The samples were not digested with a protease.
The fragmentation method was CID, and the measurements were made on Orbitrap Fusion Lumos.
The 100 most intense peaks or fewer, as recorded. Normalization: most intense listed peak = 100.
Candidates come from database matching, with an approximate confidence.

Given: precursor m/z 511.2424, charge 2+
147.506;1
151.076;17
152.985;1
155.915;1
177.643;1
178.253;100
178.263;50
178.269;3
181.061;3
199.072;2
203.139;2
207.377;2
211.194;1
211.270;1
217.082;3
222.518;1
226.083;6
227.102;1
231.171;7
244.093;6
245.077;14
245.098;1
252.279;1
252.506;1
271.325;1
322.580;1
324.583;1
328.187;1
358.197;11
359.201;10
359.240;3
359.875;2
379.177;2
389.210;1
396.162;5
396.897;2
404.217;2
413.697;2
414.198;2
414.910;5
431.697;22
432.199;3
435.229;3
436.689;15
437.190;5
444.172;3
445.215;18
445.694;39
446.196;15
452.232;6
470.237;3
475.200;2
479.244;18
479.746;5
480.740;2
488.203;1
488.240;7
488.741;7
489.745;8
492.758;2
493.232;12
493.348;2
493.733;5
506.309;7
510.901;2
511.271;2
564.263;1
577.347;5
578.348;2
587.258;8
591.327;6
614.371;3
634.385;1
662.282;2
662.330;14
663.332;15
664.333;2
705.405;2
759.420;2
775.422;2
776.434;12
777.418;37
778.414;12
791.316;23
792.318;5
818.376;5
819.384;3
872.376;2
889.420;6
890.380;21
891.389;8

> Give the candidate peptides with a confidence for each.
{"DEWRGM(+15.99)VL": "99%"}

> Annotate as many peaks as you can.
a2 = 217.082, y2 = 231.171, b2 = 245.077, y6^2 = 389.210, b6^2 = 396.162, y4 = 435.229, b7-H2O^2 = 436.689, b7-H2O^2 M+1 = 437.190, y7-NH3^2 = 445.215, b7^2 = 445.694, b7^2 M+1 = 446.196, p-CH4SO^2 = 479.244, p-CH4SO^2 M+1 = 479.746, b4 = 587.258, y5 = 591.327, y6 = 777.418, b6 = 791.316, b6 M+1 = 792.318, b7-H2O = 872.376, y7-NH3 = 889.420, b7 = 890.380, b7 M+1 = 891.389

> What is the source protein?
Spindlin-2A (SPIN2A, Q99865), residues 145 to 152 (not unique: other genes encoding it, 2).

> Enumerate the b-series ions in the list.
b2, b4, b6 and b7.